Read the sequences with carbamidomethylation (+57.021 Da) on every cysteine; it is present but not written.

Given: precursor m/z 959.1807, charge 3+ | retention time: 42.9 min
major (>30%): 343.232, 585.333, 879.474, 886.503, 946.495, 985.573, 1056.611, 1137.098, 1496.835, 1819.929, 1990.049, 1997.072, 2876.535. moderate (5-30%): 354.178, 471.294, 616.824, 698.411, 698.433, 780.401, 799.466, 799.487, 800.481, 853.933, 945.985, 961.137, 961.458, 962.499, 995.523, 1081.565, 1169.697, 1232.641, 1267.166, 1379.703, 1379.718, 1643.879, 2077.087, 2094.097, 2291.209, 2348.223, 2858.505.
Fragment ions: 343.23 = y3; 471.29 = y4; 585.33 = y6; 698.41 = y7; 799.47 = y8; 886.50 = y9; 985.57 = y10; 1056.61 = y11; 1169.70 = y12; 1496.84 = y15; 1643.88 = y16; 1997.07 = y20; 780.40 = b6; 879.47 = b7; 1232.64 = b11; 616.82 = b11 2+; 1379.72 = b12; 853.93 = b15 2+; 1819.93 = b16; 945.99 = b17 2+; 1990.05 = b18; 995.52 = b18 2+; 2077.09 = b19; 2291.21 = b21; 2348.22 = b22; 1267.17 = b24 2+; 1137.10 = b21-H2O 2+; 354.18 = internal PAGQ
Proposed peptides:
1. RPYSYLVPAGQFPTEIAVSTIGGQPVK (firm)
Chemical formula: C133H207N33O38
Calculated monoisotopic mass: 2874.5280 Da
Intensity explained: 74%
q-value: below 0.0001

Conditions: Sample species: Caulobacter vibrioides NA1000. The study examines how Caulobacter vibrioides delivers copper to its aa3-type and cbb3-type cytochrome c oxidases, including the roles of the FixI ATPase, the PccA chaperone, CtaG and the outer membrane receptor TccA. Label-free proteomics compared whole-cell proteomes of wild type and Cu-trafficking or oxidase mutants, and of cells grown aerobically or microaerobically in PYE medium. The proteins had been digested by trypsin. MS/MS acquired on timsTOF Pro.